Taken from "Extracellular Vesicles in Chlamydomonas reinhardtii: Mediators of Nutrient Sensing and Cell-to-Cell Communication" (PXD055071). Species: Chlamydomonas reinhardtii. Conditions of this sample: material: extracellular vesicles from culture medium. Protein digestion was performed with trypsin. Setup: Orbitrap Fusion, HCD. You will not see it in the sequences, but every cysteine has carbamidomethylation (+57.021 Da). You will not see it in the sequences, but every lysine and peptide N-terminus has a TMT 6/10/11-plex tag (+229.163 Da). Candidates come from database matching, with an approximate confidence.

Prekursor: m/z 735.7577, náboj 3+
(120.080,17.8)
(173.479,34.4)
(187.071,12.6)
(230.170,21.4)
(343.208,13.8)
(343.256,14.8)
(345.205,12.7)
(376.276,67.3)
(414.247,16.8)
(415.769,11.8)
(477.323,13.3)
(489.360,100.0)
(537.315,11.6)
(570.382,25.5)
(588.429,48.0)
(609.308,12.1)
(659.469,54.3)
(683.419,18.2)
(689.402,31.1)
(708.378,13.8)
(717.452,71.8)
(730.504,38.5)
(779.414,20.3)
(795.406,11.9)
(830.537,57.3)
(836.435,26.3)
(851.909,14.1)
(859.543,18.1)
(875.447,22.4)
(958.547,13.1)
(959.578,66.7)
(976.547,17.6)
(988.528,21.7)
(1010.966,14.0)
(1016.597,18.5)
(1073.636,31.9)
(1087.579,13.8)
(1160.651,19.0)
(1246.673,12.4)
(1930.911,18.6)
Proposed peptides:
  LVGAFLEGGSGEEAAVLK (confidence 99%)
Mods: only the fixed ones; Calculated mass: 2204.2458 Da; Error: +2.5 ppm; Backbone bonds with an ion: 13 of 17; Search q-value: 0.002; Protein's organism: Chlamydomonas reinhardtii; Order not fixed by the main ion series: V2-A4, G9-S10, G11-E12
Matched peaks: {"F immonium": 120.080, "internal EG": 187.071, "cleaved tag": 230.170, "b1": 343.256, "y1": 376.276, "y2": 489.360, "b4": 570.382, "y3": 588.429, "y4": 659.469, "b5": 717.452, "y5": 730.504, "b6": 830.537, "y6": 859.543, "b7": 959.578, "b8": 1016.597, "b10": 1160.651}